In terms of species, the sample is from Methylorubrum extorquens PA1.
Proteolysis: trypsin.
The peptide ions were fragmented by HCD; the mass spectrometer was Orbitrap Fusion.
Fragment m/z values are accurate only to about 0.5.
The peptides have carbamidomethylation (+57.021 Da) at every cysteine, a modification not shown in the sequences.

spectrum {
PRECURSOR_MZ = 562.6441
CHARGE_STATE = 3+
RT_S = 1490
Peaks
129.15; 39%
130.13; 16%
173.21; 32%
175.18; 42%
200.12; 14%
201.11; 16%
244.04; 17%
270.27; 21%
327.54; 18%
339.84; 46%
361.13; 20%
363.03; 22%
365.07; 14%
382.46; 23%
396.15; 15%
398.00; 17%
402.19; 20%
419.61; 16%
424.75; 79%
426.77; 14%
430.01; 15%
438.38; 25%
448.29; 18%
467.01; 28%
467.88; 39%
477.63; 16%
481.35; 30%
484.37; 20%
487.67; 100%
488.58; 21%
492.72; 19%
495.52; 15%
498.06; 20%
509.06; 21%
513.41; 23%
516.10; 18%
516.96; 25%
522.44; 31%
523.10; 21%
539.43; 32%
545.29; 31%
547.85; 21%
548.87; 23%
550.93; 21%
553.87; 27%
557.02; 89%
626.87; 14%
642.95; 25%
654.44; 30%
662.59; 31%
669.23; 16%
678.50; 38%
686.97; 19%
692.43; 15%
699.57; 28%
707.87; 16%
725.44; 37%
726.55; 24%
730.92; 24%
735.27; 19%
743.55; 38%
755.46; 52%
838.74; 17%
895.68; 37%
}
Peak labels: y1 175.18 | y4 539.43 | y4^2+ 270.27 | y5 654.44 | y6 725.44 | y8 895.68 | y8^2+ 448.29 | b4 484.37 | b6 678.50 | b6^2+ 339.84 | b8^2+ 424.75 | b9^2+ 481.35 | b10^2+ 516.96 | b12^2+ 642.95 | b13^2+ 692.43 | precursor-18^3+ 557.02
Match: LVRDHGLGLADHVQR
Reliability: near certain
Modifications: none
Formula: C72H120N26O21
Calculated mass: 1684.9121 Da
Explained intensity: 34%
Backbone bonds with an ion: 10 of 14
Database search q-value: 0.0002
Measured neutral mass: 1684.910 Da